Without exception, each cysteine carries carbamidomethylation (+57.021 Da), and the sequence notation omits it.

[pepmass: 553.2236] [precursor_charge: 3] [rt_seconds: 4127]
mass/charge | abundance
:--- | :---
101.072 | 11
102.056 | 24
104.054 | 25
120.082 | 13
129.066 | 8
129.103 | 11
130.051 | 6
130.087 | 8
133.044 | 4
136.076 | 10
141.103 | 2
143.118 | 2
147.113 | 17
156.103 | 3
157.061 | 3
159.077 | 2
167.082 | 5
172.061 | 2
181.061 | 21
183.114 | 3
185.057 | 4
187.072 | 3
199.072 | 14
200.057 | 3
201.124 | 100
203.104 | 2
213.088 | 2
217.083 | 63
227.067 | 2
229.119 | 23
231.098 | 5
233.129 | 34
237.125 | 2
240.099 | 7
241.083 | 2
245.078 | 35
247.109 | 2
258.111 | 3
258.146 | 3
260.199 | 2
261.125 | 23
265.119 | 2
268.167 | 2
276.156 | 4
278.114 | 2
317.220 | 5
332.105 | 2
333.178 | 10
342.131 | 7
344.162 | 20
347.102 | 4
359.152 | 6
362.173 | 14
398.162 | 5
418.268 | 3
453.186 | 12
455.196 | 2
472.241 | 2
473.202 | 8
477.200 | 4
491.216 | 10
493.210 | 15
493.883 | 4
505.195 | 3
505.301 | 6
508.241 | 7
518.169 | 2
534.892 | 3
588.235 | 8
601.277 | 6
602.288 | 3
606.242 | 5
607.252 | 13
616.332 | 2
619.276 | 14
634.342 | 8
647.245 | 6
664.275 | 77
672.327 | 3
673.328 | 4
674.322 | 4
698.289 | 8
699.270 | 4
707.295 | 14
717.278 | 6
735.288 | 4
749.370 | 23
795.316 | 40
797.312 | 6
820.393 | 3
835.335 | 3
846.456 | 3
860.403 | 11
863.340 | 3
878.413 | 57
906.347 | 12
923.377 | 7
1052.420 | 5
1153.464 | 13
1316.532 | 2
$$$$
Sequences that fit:
#1 DEPYTEQMGNCGEK (confidence 99%)
Modified residues: only the fixed ones
Mass error: +5.7 ppm
Matched intensity: 61%
Bond coverage: 12 of 13
From protein: Calcium-activated chloride channel regulator 1 (CLCA1, A8K7I4)
Residues: 115-128
Measured neutral mass: 1656.649 Da
Stretches of unproven order: D1-E2
Annotation:
| m/z | ion |
|---|---|
| 147.113 | y1 |
| 276.156 | y2 |
| 333.178 | y3 |
| 493.210 | y4 |
| 247.109 | y4^2+ |
| 607.252 | y5 |
| 664.275 | y6 |
| 795.316 | y7 |
| 398.162 | y7^2+ |
| 923.377 | y8 |
| 1052.420 | y9 |
| 1153.464 | y10 |
| 1316.532 | y11 |
| 707.295 | y12^2+ |
| 245.078 | b2 |
| 342.131 | b3 |
| 505.195 | b4 |
| 606.242 | b5 |
| 735.288 | b6 |
| 863.340 | b7 |
| 129.103 | y1-H2O |
| 130.087 | y1-NH3 |
| 258.146 | y2-H2O |
| 647.245 | y6-NH3 |
| 906.347 | y8-NH3 |
| 453.186 | y8-H2O^2+ |
| 698.289 | y12-H2O^2+ |
| 227.067 | b2-H2O |
| 588.235 | b5-H2O |
| 717.278 | b6-H2O |
| 217.083 | a2 |
| 477.200 | a4 |
| 159.077 | int GE-CO |
| 187.072 | int GE |
| 203.104 | int TE-CO |
| 213.088 | int TE-H2O |
| 231.098 | int TE |
| 233.129 | int PY-CO |
| 237.125 | int YT-CO |
| 240.099 | int EQ-H2O |
| 258.111 | int EQ |
| 261.125 | int PY |
| 265.119 | int YT |
| 332.105 | int GNC |
| 344.162 | int PYT-H2O |
| 347.102 | int CGE |
| 362.173 | int PYT |
| 491.216 | int EPYT |
| 619.276 | int PYTEQ |
| 101.072 | imm(Q) |
| 102.056 | imm(E) |
| 104.054 | imm(M) |
| 133.044 | imm(C(cam)) |
| 136.076 | imm(Y) |

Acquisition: Species of origin: Homo sapiens. Frag. method: HCD.